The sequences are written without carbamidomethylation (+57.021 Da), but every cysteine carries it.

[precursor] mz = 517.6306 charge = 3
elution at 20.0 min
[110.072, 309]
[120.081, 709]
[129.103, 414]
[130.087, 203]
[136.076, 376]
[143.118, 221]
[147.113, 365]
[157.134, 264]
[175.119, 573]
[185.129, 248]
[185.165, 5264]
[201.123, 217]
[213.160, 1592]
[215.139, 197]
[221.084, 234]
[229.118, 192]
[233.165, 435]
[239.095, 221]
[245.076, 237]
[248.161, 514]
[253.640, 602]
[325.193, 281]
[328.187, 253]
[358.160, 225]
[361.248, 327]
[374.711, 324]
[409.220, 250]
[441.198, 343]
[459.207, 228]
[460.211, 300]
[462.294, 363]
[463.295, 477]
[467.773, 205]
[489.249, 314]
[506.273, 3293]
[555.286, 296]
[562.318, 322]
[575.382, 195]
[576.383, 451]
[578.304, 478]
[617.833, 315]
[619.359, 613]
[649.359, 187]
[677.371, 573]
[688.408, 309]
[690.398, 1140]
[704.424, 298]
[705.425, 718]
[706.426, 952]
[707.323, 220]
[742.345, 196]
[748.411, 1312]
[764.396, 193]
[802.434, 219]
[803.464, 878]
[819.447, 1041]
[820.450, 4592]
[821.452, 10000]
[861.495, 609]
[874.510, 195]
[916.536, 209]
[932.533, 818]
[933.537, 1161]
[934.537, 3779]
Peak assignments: y1 +R (175.119), y3 +AY (409.220), y4 +P (506.273), y4++ (253.640), y5 +L (619.359), y6 +A (690.398), y8 +AI (874.510), b2 +AL (185.129), b5 +HQQ (578.304), b6 +V (677.371), b7 +A (748.411), b7++ (374.711), b8 +I (861.495), b9 +A (932.533), y4-NH3 (489.249), a2 (157.134), imm(H) (110.072), imm(Y) (136.076)
Hits: {"ALHQQVAIALPAYR": 0.99}
Elemental formula: C71H115N21O18; Calculated monoisotopic mass: 1549.8729 Da; Precursor error: -1.9 ppm; Bond coverage: 9 of 13; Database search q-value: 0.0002; From protein: Glycogen synthase (glgA, Q9KRB6); Protein positions: 35-48; Measured neutral mass: 1549.870 Da; Order taken from the database: A1-L2, H3-Q5, A12-Y13
Likely co-fragmented peptide: VLDELTLTK, 2+, precursor 516.30. Ions: y1 (147.113), b2 (213.160), y2 (248.161), b3 (328.187), y3 (361.248), y4 (462.294), y6 (704.424), y7 (819.447)

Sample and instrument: Source organism: Vibrio cholerae O1 biovar El Tor str. N16961. Peptides were generated by digestion with trypsin. Instrument = Orbitrap Fusion Lumos.